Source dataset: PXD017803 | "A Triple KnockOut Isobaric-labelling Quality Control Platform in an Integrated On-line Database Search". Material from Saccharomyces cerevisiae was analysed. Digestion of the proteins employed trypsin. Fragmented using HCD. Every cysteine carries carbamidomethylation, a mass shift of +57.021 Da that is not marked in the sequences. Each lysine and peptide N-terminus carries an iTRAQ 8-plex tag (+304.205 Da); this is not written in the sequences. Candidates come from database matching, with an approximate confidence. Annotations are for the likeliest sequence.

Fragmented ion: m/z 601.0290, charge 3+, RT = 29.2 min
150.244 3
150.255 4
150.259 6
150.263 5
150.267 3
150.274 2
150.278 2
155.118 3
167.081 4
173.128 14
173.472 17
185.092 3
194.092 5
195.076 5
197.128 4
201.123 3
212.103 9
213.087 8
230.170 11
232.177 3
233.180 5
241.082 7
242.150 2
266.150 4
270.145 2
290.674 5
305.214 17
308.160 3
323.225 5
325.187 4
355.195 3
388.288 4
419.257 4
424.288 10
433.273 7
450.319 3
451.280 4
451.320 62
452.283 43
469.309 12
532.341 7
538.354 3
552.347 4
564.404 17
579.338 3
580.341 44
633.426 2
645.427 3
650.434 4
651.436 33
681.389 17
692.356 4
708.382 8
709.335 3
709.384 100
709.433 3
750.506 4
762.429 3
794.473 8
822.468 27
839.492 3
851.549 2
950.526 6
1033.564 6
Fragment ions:
y1	451.320
y2	564.404
y3	651.436
y4	750.506
y5	851.549
b1	452.283
b2	580.341
b3	709.384
b4	822.468
b5	950.526
y3-H2O	633.426
b3-NH3	692.356
b6-H2O	1033.564
a1	424.288
a2	552.347
a3	681.389
a4	794.473
TV-CO internal	173.128
TV internal	201.123
LQ internal	242.150
intact tag	305.214
Candidates, best first:
1. FQELQTVSIK 0.99
Modifications: only the fixed ones | Calculated mass: 1800.0607 Da | Order not shown by the fragments: none